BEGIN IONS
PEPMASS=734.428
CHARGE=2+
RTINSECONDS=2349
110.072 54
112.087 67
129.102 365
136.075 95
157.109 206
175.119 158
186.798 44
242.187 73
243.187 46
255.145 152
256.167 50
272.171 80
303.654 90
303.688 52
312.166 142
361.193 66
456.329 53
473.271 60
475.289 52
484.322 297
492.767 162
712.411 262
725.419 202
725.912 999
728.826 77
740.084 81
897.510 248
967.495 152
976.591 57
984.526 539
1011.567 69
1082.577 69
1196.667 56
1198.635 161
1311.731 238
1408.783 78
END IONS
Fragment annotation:
| m/z | ion |
|---|---|
| 725.912 | p-NH3++ |
| 984.526 | y9 |
| 484.322 | b4 |
| 1311.731 | y12 |
| 157.109 | y1-H2O |
| 725.419 | p-H2O++ |
| 492.767 | y9++ |
| 1198.635 | y11 |
| 175.119 | y1 |
| 255.145 | y2-NH3 |
| 967.495 | y9-NH3 |
| 312.166 | y3-NH3 |
| 136.075 | Y immonium |
| 272.171 | y2 |
| 112.087 | R-NH3 immonium |
| 976.591 | b9 |
| 1196.667 | b11 |
| 456.329 | a4 |
Assignment: RLTIPPQLGYGPR - 99%
PTMs: none | Theoretical neutral mass: 1466.8358 Da | Share of listed intensity explained: 68% | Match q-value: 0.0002 | Observed mass: 1466.841 Da | Stretches of unproven order: T3-I4, P5-G9, Y10-G11

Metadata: Sample organism: Burkholderia sp. H5.7(2011). The sample: strain: SRS-46; genome: SAMN08567954; material: cells; treatment: untreated (no uranium); dose: 0 µM uranium; time: 1 day; medium: 4 M medium with 0.04% yeast extract. The proteins underwent trypsin digestion. The spectra were recorded on Q Exactive.